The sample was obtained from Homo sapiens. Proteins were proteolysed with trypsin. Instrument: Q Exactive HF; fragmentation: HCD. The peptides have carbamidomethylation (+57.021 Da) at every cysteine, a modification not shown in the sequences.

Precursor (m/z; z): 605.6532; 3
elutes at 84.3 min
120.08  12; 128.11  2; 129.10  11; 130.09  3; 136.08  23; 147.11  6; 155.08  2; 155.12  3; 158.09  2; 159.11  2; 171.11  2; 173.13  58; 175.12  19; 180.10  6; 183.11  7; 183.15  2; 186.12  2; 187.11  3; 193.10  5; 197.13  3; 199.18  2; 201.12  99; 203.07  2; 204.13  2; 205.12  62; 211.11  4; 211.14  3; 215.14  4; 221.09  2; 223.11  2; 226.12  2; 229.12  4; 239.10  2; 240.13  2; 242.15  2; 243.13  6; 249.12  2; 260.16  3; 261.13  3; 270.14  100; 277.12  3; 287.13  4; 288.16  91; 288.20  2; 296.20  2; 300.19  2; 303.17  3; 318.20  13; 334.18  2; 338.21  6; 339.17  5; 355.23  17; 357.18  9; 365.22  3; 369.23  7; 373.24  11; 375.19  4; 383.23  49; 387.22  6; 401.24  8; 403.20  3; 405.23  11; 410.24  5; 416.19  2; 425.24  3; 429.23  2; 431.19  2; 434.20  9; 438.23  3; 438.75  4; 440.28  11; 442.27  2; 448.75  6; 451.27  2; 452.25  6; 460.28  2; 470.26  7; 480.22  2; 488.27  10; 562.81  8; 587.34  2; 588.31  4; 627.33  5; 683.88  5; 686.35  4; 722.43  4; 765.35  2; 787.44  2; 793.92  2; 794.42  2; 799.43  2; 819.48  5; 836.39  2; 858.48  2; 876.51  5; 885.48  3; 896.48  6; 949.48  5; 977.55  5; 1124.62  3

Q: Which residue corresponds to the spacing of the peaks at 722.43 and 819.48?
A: Spacing 97.05 -> proline (P), residue mass 97.05.

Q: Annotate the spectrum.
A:
120.08	immonium F
136.08	immonium Y
158.09	y1-NH3
175.12	y1
201.12	a2
211.11	b2-H2O
229.12	b2
334.18	internal-GYL
369.23	y3
403.20	internal-FTGP
410.24	y7²⁺
431.19	b4-H2O
438.75	y8²⁺
451.27	internal-PPQK
562.81	y10²⁺
627.33	y11²⁺
683.88	y12²⁺
722.43	y6
793.92	y14²⁺
794.42	y14²⁺ 13C
819.48	y7
876.51	y8
977.55	y9
1124.62	y10

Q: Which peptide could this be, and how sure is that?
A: EVGYLEFTGPPQKPPR, 0.99

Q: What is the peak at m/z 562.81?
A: At m/z 562.81 the ion is y10²⁺, which denotes the last 10 residues (FTGPPQKPPR), charge 2+.